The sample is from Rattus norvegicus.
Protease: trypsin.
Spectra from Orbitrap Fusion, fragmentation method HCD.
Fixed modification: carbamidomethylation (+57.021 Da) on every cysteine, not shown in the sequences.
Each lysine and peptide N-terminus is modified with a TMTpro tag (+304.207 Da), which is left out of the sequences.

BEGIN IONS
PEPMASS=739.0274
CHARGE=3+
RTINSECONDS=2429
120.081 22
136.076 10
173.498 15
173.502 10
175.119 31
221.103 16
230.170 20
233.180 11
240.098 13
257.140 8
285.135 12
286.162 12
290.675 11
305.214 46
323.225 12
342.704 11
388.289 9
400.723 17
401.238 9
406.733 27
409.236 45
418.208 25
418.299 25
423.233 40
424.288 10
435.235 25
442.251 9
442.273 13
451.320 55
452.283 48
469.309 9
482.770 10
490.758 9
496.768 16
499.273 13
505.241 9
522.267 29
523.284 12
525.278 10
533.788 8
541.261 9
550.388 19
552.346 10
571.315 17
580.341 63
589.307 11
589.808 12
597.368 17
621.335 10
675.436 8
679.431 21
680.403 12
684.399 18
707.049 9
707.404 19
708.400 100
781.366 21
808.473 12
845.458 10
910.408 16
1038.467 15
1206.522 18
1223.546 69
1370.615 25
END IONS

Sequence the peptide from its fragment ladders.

Charge 3+ and m/z 739.0274 put the neutral mass of the precursor at 2214.060 Da.

y ladder (C-terminus first), start = water + proton (19.018):
y1 175.119: +156.101 = R
y3 435.235: +260.116 = possibly L/I + M(+15.99), or P + Y
y4 522.267: +87.032 = S
y5 621.335: +99.068 = V
y6 781.366: +160.031 = C(+57.02)
y7 910.408: +129.042 = E
y8 1038.467: +128.059 = Q
y10 1223.546: +185.079 = possibly A + N, or G + Q
y11 1370.615: +147.069 = F
The last y ion falls 844.45 short of MH+, which corresponds to a gap of unknown composition

The b series goes from the N-terminus, and its starting value is a proton (1.007):
b1 452.283: +451.276 = F with the terminal +304.21
b2 580.341: +128.058 = Q
b3 708.400: +128.059 = Q
b4 845.458: +137.058 = H

That gives FQQHF[185.079]QECVS[260.116]R; these steps do not settle the rest.

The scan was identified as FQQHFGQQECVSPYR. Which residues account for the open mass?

Gap 185.079 -> GQ (185.080)
Gap 260.116 -> PY (260.116)
Whole peptide: calculated 2214.060 Da, measured 2214.060.

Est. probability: 0.99
Peak identities: 120.081 immonium F; 136.076 immonium Y; 175.119 y1; 257.140 internal HF-CO; 285.135 internal HF; 305.214 tag ion; 418.208 y3-NH3; 423.233 b4++; 424.288 a1; 435.235 y3; 452.283 b1; 496.768 b5++; 505.241 y4-NH3; 522.267 y4; 525.278 b6++; 552.346 a2; 580.341 b2; 589.307 b7++; 589.808 b7++ iso1; 621.335 y5; 680.403 a3; 708.400 b3; 781.366 y6; 845.458 b4; 910.408 y7; 1038.467 y8; 1206.522 y10-NH3; 1223.546 y10; 1370.615 y11